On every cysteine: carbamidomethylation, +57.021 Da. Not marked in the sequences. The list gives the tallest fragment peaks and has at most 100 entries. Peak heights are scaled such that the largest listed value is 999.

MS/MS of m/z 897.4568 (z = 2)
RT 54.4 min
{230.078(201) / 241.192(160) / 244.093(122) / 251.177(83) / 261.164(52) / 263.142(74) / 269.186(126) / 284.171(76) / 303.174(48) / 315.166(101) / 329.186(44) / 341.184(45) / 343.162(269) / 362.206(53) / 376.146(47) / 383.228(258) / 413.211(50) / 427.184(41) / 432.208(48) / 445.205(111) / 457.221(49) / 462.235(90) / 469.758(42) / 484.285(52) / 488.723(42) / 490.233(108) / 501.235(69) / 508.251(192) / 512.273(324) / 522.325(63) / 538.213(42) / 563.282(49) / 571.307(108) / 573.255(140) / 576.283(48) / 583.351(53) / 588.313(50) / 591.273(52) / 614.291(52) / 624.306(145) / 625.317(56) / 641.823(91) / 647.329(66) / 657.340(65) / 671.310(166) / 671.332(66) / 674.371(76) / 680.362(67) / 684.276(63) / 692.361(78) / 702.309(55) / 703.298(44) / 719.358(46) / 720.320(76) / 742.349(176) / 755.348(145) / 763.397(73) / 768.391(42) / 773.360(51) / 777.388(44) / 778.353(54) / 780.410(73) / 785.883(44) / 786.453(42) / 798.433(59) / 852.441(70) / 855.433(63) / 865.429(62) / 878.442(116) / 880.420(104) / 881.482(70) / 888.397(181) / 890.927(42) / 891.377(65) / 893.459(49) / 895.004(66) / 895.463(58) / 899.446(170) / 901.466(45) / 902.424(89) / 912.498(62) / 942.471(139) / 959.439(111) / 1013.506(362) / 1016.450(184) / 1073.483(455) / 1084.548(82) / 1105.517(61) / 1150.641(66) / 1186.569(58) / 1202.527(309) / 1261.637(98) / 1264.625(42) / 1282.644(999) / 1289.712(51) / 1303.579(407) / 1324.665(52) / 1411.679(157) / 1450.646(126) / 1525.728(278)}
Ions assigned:
m/z 508.251: y4+
m/z 671.310: y5+
m/z 742.349: y6+
m/z 855.433: y7+
m/z 942.471: y8+
m/z 1013.506: y9+
m/z 1084.548: y10+
m/z 1282.644: y12+
m/z 641.823: y12++
m/z 1411.679: y13+
m/z 1525.728: y14+
m/z 269.186: b2+
m/z 383.228: b3+
m/z 512.273: b4+
m/z 852.441: b8+
m/z 490.233: y4-H2O+
m/z 1264.625: y12-H2O+
m/z 251.177: b2-H2O+
m/z 692.361: b6-H2O+
m/z 763.397: b7-H2O+
m/z 241.192: a2+
Best candidate: (ac)-IINEPTAASLAYGFER
Confidence: 80%
Competing matches: nothing close
Measured neutral mass: 1792.899 Da

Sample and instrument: The origin of the sample is Arabidopsis thaliana. The proteins underwent trypsin digestion. The mass spectrometer was maXis.